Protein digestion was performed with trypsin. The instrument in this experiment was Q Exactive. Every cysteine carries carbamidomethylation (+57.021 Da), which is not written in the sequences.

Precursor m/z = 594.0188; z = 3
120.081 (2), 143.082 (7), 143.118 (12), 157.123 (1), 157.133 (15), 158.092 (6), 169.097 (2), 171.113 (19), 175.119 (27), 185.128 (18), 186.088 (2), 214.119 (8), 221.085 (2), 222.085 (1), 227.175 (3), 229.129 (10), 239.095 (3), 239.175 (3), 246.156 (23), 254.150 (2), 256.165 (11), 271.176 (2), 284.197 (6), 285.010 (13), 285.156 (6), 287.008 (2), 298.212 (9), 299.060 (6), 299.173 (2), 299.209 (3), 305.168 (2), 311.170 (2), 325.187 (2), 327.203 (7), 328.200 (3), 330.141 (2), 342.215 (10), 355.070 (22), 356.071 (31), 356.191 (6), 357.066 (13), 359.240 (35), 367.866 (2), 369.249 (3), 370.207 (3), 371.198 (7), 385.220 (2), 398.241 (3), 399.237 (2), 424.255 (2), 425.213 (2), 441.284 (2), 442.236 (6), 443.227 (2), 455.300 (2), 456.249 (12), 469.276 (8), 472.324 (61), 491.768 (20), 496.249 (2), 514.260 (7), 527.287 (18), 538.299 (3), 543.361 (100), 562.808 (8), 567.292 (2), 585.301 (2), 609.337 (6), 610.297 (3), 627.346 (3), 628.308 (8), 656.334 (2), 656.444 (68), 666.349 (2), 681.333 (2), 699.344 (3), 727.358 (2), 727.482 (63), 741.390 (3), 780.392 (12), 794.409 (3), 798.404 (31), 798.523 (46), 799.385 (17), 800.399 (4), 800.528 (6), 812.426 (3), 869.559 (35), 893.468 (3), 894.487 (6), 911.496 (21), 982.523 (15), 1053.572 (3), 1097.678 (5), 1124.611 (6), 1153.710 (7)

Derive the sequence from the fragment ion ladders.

Taking the precursor at m/z 594.0188 with its charge of 3+, we get a neutral mass of 1779.035 Da.

y series, read from the C-terminus, beginning at water plus a proton (19.018):
y1 175.119: +156.101 = R
y2 246.156: +71.037 = A
y3 359.240: +113.084 = L/I
y4 472.324: +113.084 = L/I
y5 543.361: +71.037 = A
y6 656.444: +113.083 = L/I
y7 727.482: +71.038 = A
y8 798.523: +71.041 = A
y9 869.559: +71.036 = A
y ion 1153.710: +284.151 = maybe Q + R; order not shown
Intact peptide (MH+) less the final y ion: 626.33 = a gap (residues unknown)

b ions in order from the N-terminus, measured from a proton (1.007):
b2 171.113: +170.106 = maybe A + V, or G + L/I; order not shown
b3 284.197: +113.084 = L/I
b ion 398.241: +114.044 = possibly N, or G + G
b ion 469.276: +71.035 = A
b ion 627.346: +158.070 = maybe A + S, or G + T; order not shown
b ion 741.390: +114.044 = possibly N, or G + G
b ion 798.404: +57.014 = G
b ion 911.496: +113.092 = L/I
b ion 982.523: +71.027 = A
b ion 1053.572: +71.049 = A
b ion 1124.611: +71.039 = A

What the steps support is (170.106 Da)L(114.044 Da)A(158.070 Da)(114.044 Da)GLAAALALLAR; they leave the rest open. Read L as L or I.

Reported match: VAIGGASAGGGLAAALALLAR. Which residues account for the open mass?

The gap of 170.106 is VA, calculated 170.106.
The gap of 114.044 is GG, calculated 114.043.
The gap of 158.070 is SA, calculated 158.069.
The gap of 114.044 is GG, calculated 114.043.
Whole peptide: calculated 1779.037 Da, measured 1779.035.

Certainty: 99%
Explained peaks:
m/z 175.12: y1
m/z 246.16: y2
m/z 359.24: y3
m/z 472.32: y4
m/z 543.36: y5
m/z 656.44: y6
m/z 727.48: y7
m/z 798.52: y8
m/z 869.56: y9
m/z 1153.71: y13
m/z 171.11: b2
m/z 284.20: b3
m/z 398.24: b5
m/z 469.28: b6
m/z 627.35: b8
m/z 741.39: b10
m/z 798.40: b11
m/z 911.50: b12
m/z 982.52: b13
m/z 1053.57: b14
m/z 1124.61: b15
m/z 158.09: y1-NH3
m/z 229.13: y2-NH3
m/z 342.22: y3-NH3
m/z 455.30: y4-NH3
m/z 538.30: b7-H2O
m/z 609.34: b8-H2O
m/z 780.39: b11-H2O
m/z 143.12: a2
m/z 441.28: a6
m/z 143.08: int(AA)
m/z 157.13: int(AI-CO)
m/z 185.13: int(AI)
m/z 186.09: int(GGA)
m/z 214.12: int(AAA)
m/z 227.18: int(LL)
m/z 256.17: int(LAA)
m/z 285.16: int(GGGL)
m/z 298.21: int(LAL)
m/z 299.17: int(AIGG)
m/z 327.20: int(LAAA)
m/z 369.25: int(ALAL)